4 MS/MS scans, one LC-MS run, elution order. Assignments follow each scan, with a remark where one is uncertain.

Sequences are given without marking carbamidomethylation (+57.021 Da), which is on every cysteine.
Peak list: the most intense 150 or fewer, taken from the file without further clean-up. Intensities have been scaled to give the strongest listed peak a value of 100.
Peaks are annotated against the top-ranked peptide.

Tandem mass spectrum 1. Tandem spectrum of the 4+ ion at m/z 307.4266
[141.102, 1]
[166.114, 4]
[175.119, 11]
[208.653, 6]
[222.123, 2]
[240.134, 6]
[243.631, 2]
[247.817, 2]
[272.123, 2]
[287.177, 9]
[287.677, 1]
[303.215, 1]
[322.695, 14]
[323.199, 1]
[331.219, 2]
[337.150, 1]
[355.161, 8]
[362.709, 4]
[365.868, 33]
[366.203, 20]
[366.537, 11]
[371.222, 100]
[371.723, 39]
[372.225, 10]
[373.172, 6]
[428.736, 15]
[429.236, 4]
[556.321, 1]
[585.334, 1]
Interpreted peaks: 175.119 = y1 +R, 331.219 = y2 +R, 166.114 = y2^2, 287.177 = y4^2 +LE, 322.695 = y5^2 +A, 247.817 = y6^3 +P, 428.736 = y7^2 +D, 243.631 = b4^2, 222.123 = y3-17^2, 556.321 = y4-17, 362.709 = y6-17^2, 355.161 = internal EKD-18, 373.172 = internal EKD, 287.677 = y4^2+i, 323.199 = y5^2+i, 429.236 = y7^2+i
Candidate: IEKDPALERR
Estimated confidence: very strong, 99%
Order taken from the database: I1-K3, L7-E8

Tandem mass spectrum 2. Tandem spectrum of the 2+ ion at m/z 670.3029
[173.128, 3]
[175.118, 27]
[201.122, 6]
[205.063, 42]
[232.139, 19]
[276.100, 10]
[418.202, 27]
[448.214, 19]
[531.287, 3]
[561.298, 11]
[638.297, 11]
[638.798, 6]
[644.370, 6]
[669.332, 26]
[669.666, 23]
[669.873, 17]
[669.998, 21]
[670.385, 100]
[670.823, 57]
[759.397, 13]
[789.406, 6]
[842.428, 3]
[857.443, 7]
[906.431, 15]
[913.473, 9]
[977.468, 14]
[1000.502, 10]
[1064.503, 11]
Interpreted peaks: 175.118 = y1 +R, 232.139 = y2 +G, 448.214 = y4 +SE, 561.298 = y5 +I, 789.406 = y7 +DL, 1064.503 = y10 +GAM(ox), 205.063 = b2 +M(ox)G, 276.100 = b3 +A, 1000.502 = y10-64, 638.297 = p-64^2, 173.128 = internal IS-28, 201.122 = internal IS, 638.798 = p-64^2+i
Candidate: M(ox)GAGAM(ox)DLISEGR
Estimated confidence: very strong, 99%
Order taken from the database: M1-G2, G4-M6, D7-L8, S10-E11

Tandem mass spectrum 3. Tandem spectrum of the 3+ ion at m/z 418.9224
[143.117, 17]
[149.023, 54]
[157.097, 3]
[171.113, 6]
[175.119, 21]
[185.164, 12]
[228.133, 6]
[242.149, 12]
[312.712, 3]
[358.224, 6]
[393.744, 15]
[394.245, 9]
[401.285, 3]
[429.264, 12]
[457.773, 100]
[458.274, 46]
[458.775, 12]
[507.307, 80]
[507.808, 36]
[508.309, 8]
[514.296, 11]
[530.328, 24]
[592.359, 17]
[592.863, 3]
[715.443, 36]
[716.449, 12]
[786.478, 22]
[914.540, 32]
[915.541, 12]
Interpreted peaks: 171.113 = y3^2 +PPK, 228.133 = b2 +NI, 786.478 = b7, 393.744 = b7^2, 914.540 = b8 +K, 457.773 = b8^2, 394.245 = b7^2+i, 458.274 = b8^2+i, 458.775 = b8^2+2i, 915.541 = b8+i
Candidate: NILMSKVKPPK
Estimated confidence: very weak, 35%
Also possible: ALRYVARIHR [very weak, 20%]; something else [weak, 45%]
The fragments do not clearly separate these candidates.

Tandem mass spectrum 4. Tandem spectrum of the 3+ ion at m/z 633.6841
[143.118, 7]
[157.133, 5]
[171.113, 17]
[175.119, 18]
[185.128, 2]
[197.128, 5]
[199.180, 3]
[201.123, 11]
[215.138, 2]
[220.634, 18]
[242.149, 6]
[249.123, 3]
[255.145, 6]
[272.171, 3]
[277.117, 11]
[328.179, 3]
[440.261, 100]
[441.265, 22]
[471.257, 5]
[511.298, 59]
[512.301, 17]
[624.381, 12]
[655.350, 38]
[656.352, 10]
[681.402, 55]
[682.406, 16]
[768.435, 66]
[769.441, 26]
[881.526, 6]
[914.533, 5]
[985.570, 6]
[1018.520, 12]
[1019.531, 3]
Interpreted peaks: 175.119 = y1 +R, 272.171 = y2 +P, 440.261 = y4 +PA, 220.634 = y4^2, 511.298 = y5 +A, 624.381 = y6 +I, 681.402 = y7 +G, 768.435 = y8 +S, 881.526 = y9 +L, 471.257 = b4, 1018.520 = b9, 255.145 = y2-17, 143.118 = internal LG-28, 157.133 = internal IA-28, 171.113 = internal LG, 185.128 = internal IA, 201.123 = internal LS, 242.149 = internal GIA, 249.123 = internal TF, 277.117 = internal FE, 441.265 = y4+i, 512.301 = y5+i, 682.406 = y7+i, 769.441 = y8+i, 1019.531 = b9+i
Candidate: DNKLLGTFELSGIAPAPR
Estimated confidence: very strong, 99%
Order taken from the database: D1-L4, L5-E9, P15-A16

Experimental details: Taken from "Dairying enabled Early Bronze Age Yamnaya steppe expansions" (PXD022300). Ancient dental calculus from individuals of the western Eurasian steppe, from the Eneolithic to the Late Bronze Age, was analysed by shotgun palaeoproteomics. The aim was to detect dietary milk proteins and their animal source, and to test whether dairying began at the start of the Early Bronze Age. Each run is one individual's calculus extract. Sample details: organism: Homo sapiens; material: dental calculus (ancient). The peptides result from digestion with trypsin. Acquisition instrument: Q Exactive HF.